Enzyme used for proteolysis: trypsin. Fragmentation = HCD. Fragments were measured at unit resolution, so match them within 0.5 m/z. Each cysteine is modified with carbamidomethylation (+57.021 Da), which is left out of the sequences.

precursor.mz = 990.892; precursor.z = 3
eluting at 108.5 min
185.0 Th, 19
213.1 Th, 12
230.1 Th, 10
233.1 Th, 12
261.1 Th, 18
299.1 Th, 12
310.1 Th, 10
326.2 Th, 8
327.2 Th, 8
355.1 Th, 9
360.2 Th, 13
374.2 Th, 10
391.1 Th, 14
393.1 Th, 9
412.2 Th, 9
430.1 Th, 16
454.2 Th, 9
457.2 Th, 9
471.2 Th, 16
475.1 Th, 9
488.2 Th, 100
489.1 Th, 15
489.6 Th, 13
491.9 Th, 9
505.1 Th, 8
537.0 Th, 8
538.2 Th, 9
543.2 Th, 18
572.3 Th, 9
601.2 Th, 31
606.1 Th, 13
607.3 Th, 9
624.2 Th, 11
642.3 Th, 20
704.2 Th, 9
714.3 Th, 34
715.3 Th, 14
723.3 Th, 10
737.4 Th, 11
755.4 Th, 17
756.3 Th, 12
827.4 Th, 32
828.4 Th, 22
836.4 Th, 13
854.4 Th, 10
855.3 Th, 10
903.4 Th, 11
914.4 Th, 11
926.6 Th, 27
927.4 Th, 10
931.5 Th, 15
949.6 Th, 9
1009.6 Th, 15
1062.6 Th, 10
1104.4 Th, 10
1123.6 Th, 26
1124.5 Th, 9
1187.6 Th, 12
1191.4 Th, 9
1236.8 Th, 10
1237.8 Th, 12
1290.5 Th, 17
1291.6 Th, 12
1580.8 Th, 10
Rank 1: VISTQILVLPYVSQELNM[+15.9949]VILLPSER
Conf.: 99%
Molecular formula: C135H228N32O40S | Calculated mass: 2969.6511 Da | Intensity explained: 44% | Bonds covered: 11 of 25 | Neutral mass: 2969.654 Da | Order not shown by the fragments: V1-I2, S3-I6, L9-L16, N17-M18, S24-R26
Peak identities: y3 391.1; y4 488.2; y5 601.2; y6 714.3; y7 827.4; y8 926.6; y10 1187.6; b2 213.1; b6 642.3; b7 755.4; b8 854.4; b7-H2O 737.4; a2 185.0; b15++ or b8-H2O 836.4; b17++ or b9-H2O 949.6; y4 isotope 489.1; y6 isotope 715.3; y7 isotope 828.4